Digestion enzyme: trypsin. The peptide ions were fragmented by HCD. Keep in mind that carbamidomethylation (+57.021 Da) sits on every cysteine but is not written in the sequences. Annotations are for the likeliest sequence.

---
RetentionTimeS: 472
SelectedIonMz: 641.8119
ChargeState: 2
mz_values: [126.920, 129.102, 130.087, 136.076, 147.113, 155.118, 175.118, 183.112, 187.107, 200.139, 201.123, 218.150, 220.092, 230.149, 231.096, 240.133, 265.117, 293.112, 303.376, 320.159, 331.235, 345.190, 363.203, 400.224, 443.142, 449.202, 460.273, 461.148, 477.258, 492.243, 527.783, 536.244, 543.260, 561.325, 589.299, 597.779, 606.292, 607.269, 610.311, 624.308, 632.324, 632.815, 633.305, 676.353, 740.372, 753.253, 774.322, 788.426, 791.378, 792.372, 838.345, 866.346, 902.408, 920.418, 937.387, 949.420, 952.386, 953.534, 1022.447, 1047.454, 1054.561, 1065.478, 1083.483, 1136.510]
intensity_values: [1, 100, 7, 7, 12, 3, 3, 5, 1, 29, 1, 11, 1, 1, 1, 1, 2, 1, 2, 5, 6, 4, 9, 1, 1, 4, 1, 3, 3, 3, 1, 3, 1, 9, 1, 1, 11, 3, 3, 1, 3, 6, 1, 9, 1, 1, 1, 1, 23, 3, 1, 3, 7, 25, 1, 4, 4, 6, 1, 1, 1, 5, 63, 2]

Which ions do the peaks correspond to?
147.11 (y1 +K) | 218.15 (y2 +A) | 331.24 (y3 +I) | 460.27 (y4 +E) | 561.33 (y5 +T) | 676.35 (y6 +D) | 791.38 (y7 +N[Deamidated]) | 920.42 (y8 +E) | 1083.48 (y9 +Y) | 606.29 (y10^2+ +K) | 200.14 (b2 +AK) | 363.20 (b3 +Y) | 492.24 (b4 +E) | 607.27 (b5 +N[Deamidated]) | 952.39 (b8 +DTE) | 1065.48 (b9 +I) | 1136.51 (b10 +A) | 129.10 (y1-H2O) | 130.09 (y1-NH3) | 201.12 (y2-NH3) | 902.41 (y8-H2O) | 597.78 (y10-NH3^2+) | 183.11 (b2-NH3) | 345.19 (b3-H2O) | 1047.45 (b9-H2O) | 633.31 (precursor-NH3^2+) | 231.10 (internal TE) | 265.12 (internal YE-CO) | 293.11 (internal YE) | 461.15 (internal EN[Deamidated]DT) | 136.08 (imm(Y))

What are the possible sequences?
AKYEN[Deamidated]DTEIAK (99%)

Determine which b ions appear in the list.
b2, b3, b4, b5, b8, b9 and b10.

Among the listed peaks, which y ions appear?
y1, y2, y3, y4, y5, y6, y7, y8, y9 and y10.

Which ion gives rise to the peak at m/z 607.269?
The signal at m/z 607.269 corresponds to b5, namely the first 5 residues (AKYEN), charge 1+.

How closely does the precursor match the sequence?
The m/z calculates to 641.8117, so the error is +0.3 ppm.